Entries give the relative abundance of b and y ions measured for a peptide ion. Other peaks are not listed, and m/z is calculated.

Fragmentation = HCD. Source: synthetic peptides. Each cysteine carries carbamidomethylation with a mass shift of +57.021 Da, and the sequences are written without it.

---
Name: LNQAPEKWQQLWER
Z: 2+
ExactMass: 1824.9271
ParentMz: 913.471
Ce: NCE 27
MZ: [175.119, 228.134, 304.162, 356.193, 427.230, 490.241, 603.325, 700.359, 731.383, 735.878, 799.907, 856.929, 859.442, 967.500, 1045.521, 1173.616, 1399.712, 1470.749]
rel_int: [18, 6, 12, 54, 47, 16, 13, 60, 12, 29, 20, 31, 25, 6, 46, 17, 100, 12]
label: ["y1", "b2", "y2", "b3", "b4", "y3", "y4", "y10^2", "y5", "y11^2", "y12^2", "y13^2", "y6", "b8", "y7", "y8", "y10", "y11"]

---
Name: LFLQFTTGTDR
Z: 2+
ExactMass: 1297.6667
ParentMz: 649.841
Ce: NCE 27
MZ: [175.119, 261.160, 290.146, 374.244, 391.194, 448.215, 463.222, 502.302, 519.764, 549.263, 593.299, 649.371, 650.310, 750.419, 797.379, 925.437, 1038.521, 1185.590]
rel_int: [6, 98, 2, 20, 3, 16, 12, 10, 18, 23, 5, 28, 66, 1, 100, 66, 51, 5]
label: ["y1", "b2", "y2", "b3", "y3", "y4", "y8^2", "b4", "y9^2", "y5", "y10^2", "b5", "y6", "b6", "y7", "y8", "y9", "y10"]

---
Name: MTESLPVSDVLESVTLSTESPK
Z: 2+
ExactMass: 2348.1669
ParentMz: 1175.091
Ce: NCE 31
MZ: [233.095, 244.166, 331.198, 362.138, 449.170, 561.288, 562.254, 648.320, 761.404, 862.452, 894.467, 961.520, 1048.552, 1177.595, 1290.679, 1389.747, 1504.774, 1591.806, 1690.875, 1787.927, 1788.894]
rel_int: [27, 15, 16, 10, 28, 8, 6, 26, 15, 37, 7, 15, 27, 32, 35, 14, 8, 33, 6, 100, 81]
label: ["b2", "y2", "y3", "b3", "b4", "y5", "b5", "y6", "y7", "y8", "y17^2", "y9", "y10", "y11", "y12", "y13", "y14", "y15", "y16", "y17", "b17"]

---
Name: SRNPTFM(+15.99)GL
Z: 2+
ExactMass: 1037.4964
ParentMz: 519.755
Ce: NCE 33
MZ: [132.102, 189.123, 244.140, 278.646, 336.159, 352.180, 358.183, 425.697, 454.208, 455.236, 483.227, 556.284, 681.328, 703.352, 850.388, 907.409]
rel_int: [22, 46, 10, 4, 24, 4, 25, 6, 3, 3, 4, 42, 4, 100, 44, 25]
label: ["y1", "y2", "b2", "b5^2", "y3", "b6^2", "b3", "b7^2", "b8^2", "b4", "y4", "b5", "y6", "b6", "b7", "b8"]

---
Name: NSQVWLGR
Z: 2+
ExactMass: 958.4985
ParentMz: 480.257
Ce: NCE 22
MZ: [175.119, 202.082, 232.140, 266.156, 330.141, 345.224, 379.719, 423.235, 429.209, 531.304, 615.289, 630.372, 728.373, 758.431, 845.463]
rel_int: [3, 24, 25, 1, 38, 22, 14, 15, 28, 100, 5, 74, 4, 37, 5]
label: ["y1", "b2", "y2", "y4^2", "b3", "y3", "y6^2", "y7^2", "b4", "y4", "b5", "y5", "b6", "y6", "y7"]

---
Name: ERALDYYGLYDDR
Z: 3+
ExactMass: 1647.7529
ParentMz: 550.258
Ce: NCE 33
MZ: [175.119, 284.622, 286.151, 290.146, 341.164, 374.685, 405.173, 470.272, 484.727, 568.236, 585.299, 681.320, 682.312, 738.342, 748.362, 760.362, 901.405, 911.426, 968.447, 1081.531]
rel_int: [22, 5, 2, 54, 2, 1, 27, 3, 1, 82, 83, 20, 6, 100, 85, 1, 10, 10, 47, 5]
label: ["y1", "y4^2", "b2", "y2", "y5^2", "b6^2", "y3", "b4", "b8^2", "y4", "b5", "y5", "y11^2", "y6", "b6", "y12^2", "y7", "b7", "b8", "b9"]

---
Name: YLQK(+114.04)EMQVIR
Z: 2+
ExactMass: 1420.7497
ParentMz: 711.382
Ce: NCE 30
MZ: [175.119, 277.155, 288.203, 387.271, 405.213, 509.279, 515.330, 573.308, 629.850, 646.370, 647.351, 775.413, 907.434, 1017.551, 1035.493, 1134.561, 1145.609, 1247.645, 1258.694]
rel_int: [41, 33, 25, 27, 15, 8, 30, 42, 28, 47, 17, 98, 4, 100, 4, 5, 67, 4, 3]
label: ["y1", "b2", "y2", "y3", "b3", "y7^2", "y4", "y8^2", "y9^2", "y5", "b4", "y6", "b6", "y7", "b7", "b8", "y8", "b9", "y9"]